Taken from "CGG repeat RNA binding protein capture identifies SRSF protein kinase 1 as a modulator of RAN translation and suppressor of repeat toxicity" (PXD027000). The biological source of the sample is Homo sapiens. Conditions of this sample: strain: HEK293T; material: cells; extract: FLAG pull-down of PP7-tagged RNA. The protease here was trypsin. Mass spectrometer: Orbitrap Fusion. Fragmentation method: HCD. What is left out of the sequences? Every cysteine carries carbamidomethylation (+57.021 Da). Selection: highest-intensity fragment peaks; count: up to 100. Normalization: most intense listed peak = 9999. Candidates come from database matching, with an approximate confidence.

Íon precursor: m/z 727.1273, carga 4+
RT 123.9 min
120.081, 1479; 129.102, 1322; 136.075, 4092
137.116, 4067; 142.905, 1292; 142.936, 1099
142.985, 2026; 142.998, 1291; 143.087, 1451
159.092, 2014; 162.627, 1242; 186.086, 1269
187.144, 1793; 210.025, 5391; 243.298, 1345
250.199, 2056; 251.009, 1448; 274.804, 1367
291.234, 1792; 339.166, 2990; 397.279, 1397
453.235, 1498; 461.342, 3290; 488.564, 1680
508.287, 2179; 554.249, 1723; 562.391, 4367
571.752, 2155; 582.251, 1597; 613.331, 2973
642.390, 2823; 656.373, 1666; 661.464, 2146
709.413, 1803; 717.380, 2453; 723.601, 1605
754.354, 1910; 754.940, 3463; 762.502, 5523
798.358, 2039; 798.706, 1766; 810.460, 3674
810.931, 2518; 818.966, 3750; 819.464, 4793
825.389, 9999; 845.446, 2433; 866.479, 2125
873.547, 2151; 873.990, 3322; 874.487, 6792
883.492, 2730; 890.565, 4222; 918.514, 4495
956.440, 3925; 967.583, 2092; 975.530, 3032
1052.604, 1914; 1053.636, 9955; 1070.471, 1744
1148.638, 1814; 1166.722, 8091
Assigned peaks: y2 291.234 | y4 461.342 | y5 562.391 | y6 661.464 | y7 762.502 | y8 890.565 | y9 1053.636 | y10 1166.722 | y13++ 754.940 | y14++ 818.966 | y16++ 918.514 | y17++ 975.530 | b2 250.199 | b4 508.287 | b6 754.354 | b7 825.389 | b8 956.440 | b9 1070.471 | y1-H2O 137.116 | y8-NH3 873.547 | y14-NH3++ 810.460 | y15-H2O++ 873.990 | y15-NH3++ 874.487 | internal NA 186.086 | imm. Y 136.075 | y14++ iso1 819.464
Sequences that fit:
  LK[Label:13C(6)15N(2)]EEDMAMNAQQDNILYQTVTGLK[Label:13C(6)15N(2)]K[Label:13C(6)15N(2)], high, 99%
Modified residues: a heavy SILAC label on K2, a heavy SILAC label on K24 and a heavy SILAC label on K25; Calculated monoisotopic mass: 2904.4787 Da; Share of listed intensity explained: 60%; Backbone bonds with an ion: 16 of 24; Protein: Serine/threonine-protein kinase RIO1 (RIOK1, Q9BRS2); Residues: 450-474; Measured neutral mass: 2904.480 Da